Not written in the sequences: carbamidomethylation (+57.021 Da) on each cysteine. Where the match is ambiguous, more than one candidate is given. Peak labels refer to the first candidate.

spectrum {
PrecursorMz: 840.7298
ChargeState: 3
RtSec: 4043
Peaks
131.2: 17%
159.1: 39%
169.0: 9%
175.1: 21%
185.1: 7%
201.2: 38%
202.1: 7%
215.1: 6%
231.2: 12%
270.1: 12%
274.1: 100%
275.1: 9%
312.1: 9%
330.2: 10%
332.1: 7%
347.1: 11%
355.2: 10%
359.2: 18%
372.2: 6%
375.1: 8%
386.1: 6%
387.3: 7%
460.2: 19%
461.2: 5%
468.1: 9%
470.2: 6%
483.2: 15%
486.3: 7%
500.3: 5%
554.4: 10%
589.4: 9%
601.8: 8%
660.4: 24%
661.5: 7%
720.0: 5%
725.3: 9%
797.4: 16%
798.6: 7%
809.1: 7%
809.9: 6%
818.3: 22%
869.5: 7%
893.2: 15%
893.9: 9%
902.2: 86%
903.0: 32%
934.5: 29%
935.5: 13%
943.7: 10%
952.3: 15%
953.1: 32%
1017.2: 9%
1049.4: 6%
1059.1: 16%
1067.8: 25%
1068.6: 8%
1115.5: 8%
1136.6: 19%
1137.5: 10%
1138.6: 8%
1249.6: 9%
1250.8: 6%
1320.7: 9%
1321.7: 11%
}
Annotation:
ion	m/z
b3+	274.1
y16++	902.2
y8+	934.5
y19++	1067.8
y6+	660.4
y14++	818.3
y1+	175.1
y10+	1136.6
y4+	460.2
a4+	359.2
y7+	797.4
y17++	952.3
y8+ M+1	935.5
y3+	347.1
y17-H2O++	943.7
y10+ M+1	1137.5
y3-NH3+	330.2
y18++	1017.2
y12+	1320.7
y5+	589.4
y11+	1249.6
y13++ or b20+++	725.3
y16+++	601.8
y7+ M+1	798.6
y6+ M+1	661.5
b4+	387.3
b5-H2O+	470.2
y9+	1049.4
y11+ M+1	1250.8
y4+ M+1	461.2
Best hit: SADITETPAWQALSDHHAEIGDR (high)
Error: -0.0 ppm | Share of listed intensity explained: 57% | Bond coverage: 17 of 22 | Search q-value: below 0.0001 | Neutral mass: 2519.168 Da

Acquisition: Source species: Mycolicibacterium smegmatis. Recorded for this sample: material: whole cells; medium: Middlebrook 7H9; time: mid-exponential phase (OD600 0.8); genotype: nagA deletion mutant. Proteins were cut into peptides with trypsin. Instrument used: Orbitrap Fusion. Low-resolution MS/MS; allow 0.5 m/z on fragment masses.